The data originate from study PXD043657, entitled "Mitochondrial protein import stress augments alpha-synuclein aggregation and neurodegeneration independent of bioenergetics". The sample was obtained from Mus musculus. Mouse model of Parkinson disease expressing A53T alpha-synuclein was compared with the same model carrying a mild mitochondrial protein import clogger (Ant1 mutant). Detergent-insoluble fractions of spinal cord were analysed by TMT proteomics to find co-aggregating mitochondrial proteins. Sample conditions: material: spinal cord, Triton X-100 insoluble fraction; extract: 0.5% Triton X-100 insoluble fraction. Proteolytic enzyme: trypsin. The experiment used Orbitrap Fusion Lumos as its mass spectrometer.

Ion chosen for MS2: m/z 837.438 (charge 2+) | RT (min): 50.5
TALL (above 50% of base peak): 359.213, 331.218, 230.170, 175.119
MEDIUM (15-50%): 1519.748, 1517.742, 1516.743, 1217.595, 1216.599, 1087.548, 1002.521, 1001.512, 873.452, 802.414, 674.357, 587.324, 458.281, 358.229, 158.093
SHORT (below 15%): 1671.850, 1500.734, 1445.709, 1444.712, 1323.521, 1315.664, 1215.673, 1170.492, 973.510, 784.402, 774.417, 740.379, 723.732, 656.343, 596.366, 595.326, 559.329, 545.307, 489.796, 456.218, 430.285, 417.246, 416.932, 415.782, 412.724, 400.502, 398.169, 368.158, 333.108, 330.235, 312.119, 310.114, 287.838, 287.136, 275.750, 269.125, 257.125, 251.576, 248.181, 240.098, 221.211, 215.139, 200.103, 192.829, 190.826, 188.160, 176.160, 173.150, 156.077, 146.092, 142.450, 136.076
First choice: (tmt)-EVESQAQQQLER
Match confidence: very strong
Mods: a TMT 6/10/11-plex tag on the N-terminus
Chemical formula: C66[13C]4H117N20[15N]O26
Calculated mass: 1672.8583 Da
Share of listed intensity explained: 59%
Bonds covered: 10 of 11
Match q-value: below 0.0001
Protein: Voltage-dependent L-type calcium channel subunit beta-3 (Cacnb3, P54285)
Residues: 43-54
Taxon: Mus musculus
Precursor neutral mass: 1672.861 Da
Annotation: {"y(1)-NH3": 158.093, "y(1)": 175.119, "int(QA)": 200.103, "tag ion": 230.170, "int(QQ)": 257.125, "y(2)-NH3": 287.136, "a(1)": 331.218, "b(1)": 359.213, "y(3)": 417.246, "a(2)": 430.285, "int(QAQQ)": 456.218, "b(2)": 458.281, "y(4)": 545.307, "a(3)": 559.329, "b(3)": 587.324, "b(4)-H2O": 656.343, "b(4)": 674.357, "a(5)": 774.417, "b(5)-H2O": 784.402, "b(5)": 802.414, "b(6)": 873.452, "a(7)": 973.510, "b(7)": 1001.512, "b(7) isotope": 1002.521, "y(9)": 1087.548, "y(10)": 1216.599, "y(10) isotope": 1217.595, "y(11)": 1315.664}